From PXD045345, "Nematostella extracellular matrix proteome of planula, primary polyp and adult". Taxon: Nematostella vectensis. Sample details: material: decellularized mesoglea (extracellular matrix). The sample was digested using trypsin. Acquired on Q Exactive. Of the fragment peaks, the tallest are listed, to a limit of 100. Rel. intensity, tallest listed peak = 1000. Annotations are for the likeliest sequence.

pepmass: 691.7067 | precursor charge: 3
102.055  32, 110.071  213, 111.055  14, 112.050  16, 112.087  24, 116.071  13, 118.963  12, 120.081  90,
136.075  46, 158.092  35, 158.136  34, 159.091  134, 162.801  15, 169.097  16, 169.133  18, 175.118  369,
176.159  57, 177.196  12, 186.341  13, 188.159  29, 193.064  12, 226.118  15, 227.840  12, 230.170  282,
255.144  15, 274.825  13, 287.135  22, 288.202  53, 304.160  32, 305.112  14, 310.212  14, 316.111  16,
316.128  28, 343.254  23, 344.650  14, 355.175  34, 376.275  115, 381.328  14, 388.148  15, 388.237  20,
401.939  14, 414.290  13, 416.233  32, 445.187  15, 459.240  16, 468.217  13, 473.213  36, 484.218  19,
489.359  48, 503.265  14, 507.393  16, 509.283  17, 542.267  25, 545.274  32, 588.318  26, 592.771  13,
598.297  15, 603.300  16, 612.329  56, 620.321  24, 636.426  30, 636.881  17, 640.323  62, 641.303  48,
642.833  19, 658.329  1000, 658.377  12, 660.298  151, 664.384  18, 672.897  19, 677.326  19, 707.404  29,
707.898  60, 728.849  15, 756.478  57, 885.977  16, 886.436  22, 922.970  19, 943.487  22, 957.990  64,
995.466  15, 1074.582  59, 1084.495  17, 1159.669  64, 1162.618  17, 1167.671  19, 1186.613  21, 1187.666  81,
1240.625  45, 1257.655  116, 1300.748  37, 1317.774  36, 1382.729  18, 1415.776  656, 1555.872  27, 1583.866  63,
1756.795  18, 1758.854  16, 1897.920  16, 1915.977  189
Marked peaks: 658.33 [y5] | 1415.78 [b9] | 175.12 [y1] | 230.17 [whole tag] | 660.30 [b4] | 159.09 [imm(W)] | 1187.67 [b7] | 1159.67 [a7] | 1583.87 [b11] | 640.32 [y5-18] | 1074.58 [b6] | 641.30 [y5-17] | 1300.75 [b8] | 473.21 [y3-17] | 158.09 [y1-17] | 355.18 [internal PAW] | 102.06 [imm(E)] | 416.23 [b2] | 304.16 [y2] | 545.27 [b3] | 707.40 [y10(2+)] | 316.13 [internal WE] | 1555.87 [a11] | 112.09 [imm(R-17)] | 886.44 [y7] | 287.14 [y2-17] | 388.24 [a2] | 484.22 [internal PAWE] | 509.28 [b5(2+)] | 169.10 [internal PA]
Hits:
- [TMT6plex]-GEEDK[TMT6plex]GLLDPAWER - 99%
Mods: a TMT 6/10/11-plex tag on the N-terminus and a TMT 6/10/11-plex tag on K5 | Molecular formula: C86[13C]8H147N21[15N]2O29 | Precursor mass error: +1.9 ppm | Cleavages seen: 11 of 13 | Source protein: Alpha actinin (NEMVEDRAFT_v1g206855, A7S4X0) | Taxon: Nematostella vectensis | Precursor neutral mass: 2072.098 Da | Residues the ladder does not order: G1-E2, P10-A11